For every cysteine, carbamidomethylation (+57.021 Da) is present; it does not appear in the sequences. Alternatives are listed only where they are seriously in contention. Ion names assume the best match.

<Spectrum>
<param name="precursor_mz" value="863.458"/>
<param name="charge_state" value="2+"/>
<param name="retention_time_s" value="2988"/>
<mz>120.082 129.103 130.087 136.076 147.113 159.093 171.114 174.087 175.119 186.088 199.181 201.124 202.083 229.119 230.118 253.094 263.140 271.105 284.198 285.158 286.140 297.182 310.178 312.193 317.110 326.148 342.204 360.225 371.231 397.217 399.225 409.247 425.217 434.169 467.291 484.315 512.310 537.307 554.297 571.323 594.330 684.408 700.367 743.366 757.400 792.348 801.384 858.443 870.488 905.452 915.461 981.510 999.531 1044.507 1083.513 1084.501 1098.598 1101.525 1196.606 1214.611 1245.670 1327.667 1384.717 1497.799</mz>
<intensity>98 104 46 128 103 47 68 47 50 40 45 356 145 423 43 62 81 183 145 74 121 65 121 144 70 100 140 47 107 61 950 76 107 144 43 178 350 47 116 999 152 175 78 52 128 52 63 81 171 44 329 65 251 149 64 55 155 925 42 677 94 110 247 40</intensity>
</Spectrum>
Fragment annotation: 147.113 (y1 +K) | 310.178 (y2 +Y) | 409.247 (y3 +V) | 537.307 (y4 +Q) | 594.330 (y5 +G) | 858.443 (y7 +TY) | 915.461 (y8 +G) | 1044.507 (y9 +E) | 1101.525 (y10 +G) | 1214.611 (y11 +I) | 1384.717 (y13 +GI) | 1497.799 (y14 +I) | 229.119 (b2 +DI) | 342.204 (b3 +I) | 399.225 (b4 +G) | 512.310 (b5 +I) | 129.103 (y1-H2O) | 130.087 (y1-NH3) | 1083.513 (y10-H2O) | 1084.501 (y10-NH3) | 1196.606 (y11-H2O) | 201.124 (a2) | 371.231 (a4) | 484.315 (a5) | 171.114 (IG internal) | 186.088 (GQ internal) | 263.140 (VY internal) | 284.198 (IIG internal) | 285.158 (GQV internal) | 136.076 (immonium Y)
Sequence: DIIGIIGEGTYGQVYK
Est. probability: 99%
Mods: none
Molecular formula: C79H124N18O25
Calculated monoisotopic mass: 1724.8985 Da
Bond coverage: 13 of 15

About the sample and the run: This one is from Homo sapiens. How were the ions fragmented? By HCD.